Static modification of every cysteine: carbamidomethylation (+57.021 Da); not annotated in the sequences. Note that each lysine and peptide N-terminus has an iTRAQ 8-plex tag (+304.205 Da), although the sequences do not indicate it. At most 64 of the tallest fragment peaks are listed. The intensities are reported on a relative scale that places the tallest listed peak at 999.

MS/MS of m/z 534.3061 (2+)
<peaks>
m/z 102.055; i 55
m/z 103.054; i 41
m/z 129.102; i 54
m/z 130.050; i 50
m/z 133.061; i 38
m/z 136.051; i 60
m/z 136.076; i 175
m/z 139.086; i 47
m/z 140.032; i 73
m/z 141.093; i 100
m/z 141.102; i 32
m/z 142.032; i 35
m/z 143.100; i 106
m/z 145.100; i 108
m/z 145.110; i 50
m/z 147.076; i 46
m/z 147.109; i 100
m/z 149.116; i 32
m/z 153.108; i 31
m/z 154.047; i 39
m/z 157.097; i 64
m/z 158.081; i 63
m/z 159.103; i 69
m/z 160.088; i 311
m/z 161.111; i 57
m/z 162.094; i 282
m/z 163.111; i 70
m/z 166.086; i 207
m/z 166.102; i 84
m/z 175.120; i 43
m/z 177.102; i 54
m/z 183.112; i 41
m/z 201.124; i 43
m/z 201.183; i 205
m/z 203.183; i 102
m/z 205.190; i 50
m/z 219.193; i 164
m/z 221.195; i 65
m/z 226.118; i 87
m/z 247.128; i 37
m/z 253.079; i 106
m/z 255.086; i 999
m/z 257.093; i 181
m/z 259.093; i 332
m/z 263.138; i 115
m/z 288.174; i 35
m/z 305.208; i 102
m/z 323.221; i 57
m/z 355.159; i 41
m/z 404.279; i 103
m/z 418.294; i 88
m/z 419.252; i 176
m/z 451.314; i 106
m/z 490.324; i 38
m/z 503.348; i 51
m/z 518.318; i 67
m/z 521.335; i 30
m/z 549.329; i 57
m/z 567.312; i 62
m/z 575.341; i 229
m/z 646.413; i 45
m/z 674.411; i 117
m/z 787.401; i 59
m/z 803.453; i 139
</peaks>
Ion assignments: 166.086 = y1 | 419.252 = b1 | 518.318 = b2 | 575.341 = b3 | 674.411 = b4 | 803.453 = b5 | 490.324 = a2 | 646.413 = a4 | 102.055 = imm. E | 305.208 = cleaved tag
Putative peptide: NVGVEVF (85%)
Modifications: only the fixed ones | Calculated monoisotopic mass: 1066.5966 Da | Mass error: +1.0 ppm | From protein: Collagen alpha-1(XII) chain (COL12A1, Q99715) | Protein's organism: Homo sapiens | Termini: one end was not made by the enzyme | Order not fixed by the main ion series: none

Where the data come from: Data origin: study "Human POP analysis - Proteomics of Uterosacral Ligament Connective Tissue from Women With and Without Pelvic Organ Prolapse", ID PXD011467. The sample was prepared from Homo sapiens. The sample: material: uterosacral ligament connective tissue. Protease for the digest: trypsin. Data acquired on Q Exactive.